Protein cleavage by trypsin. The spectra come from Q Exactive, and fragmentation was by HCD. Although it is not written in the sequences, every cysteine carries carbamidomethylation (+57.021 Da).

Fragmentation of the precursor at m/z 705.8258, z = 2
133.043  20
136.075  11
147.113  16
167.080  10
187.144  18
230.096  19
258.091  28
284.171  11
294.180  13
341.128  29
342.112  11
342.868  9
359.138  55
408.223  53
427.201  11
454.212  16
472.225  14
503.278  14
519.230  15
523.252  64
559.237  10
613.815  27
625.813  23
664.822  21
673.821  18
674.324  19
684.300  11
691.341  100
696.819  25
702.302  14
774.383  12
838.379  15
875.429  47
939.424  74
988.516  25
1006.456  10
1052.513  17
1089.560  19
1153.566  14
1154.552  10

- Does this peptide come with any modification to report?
  Yes, the peptide bears oxidation on M6 and deamidation on N9.

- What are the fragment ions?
  147.113 -> y1 +K, 294.180 -> y2 +F, 408.223 -> y4 +GG, 523.252 -> y5 +N[Deamidated], 691.341 -> y7 +PA, 838.379 -> y8 +M[Oxidation], 939.424 -> y9 +T, 1052.513 -> y10 +L, 1153.566 -> y11 +T, 625.813 -> y12^2 +P, 258.091 -> b2 +CP, 359.138 -> b3 +T, 472.225 -> b4 +L, 674.324 -> y7-17, 774.383 -> y8-64, 875.429 -> y9-64, 988.516 -> y10-64, 1089.560 -> y11-64, 341.128 -> b3-18, 454.212 -> b4-18, 702.302 -> b6-18, 133.043 -> a1, 230.096 -> a2, 673.821 -> p-64^2, 696.819 -> p-18^2

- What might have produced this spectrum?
  CPTLTM[Oxidation]PAN[Deamidated]GGFK (0.99)

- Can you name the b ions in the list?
  b2, b3 and b4.

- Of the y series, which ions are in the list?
  y1, y2, y4, y5, y7, y8, y9, y10, y11 and y12.

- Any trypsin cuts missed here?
  The peptide contains none.

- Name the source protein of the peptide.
  Sushi-repeat-containing protein SRPX (Srpx, Q9R0M3), residues 120 to 132.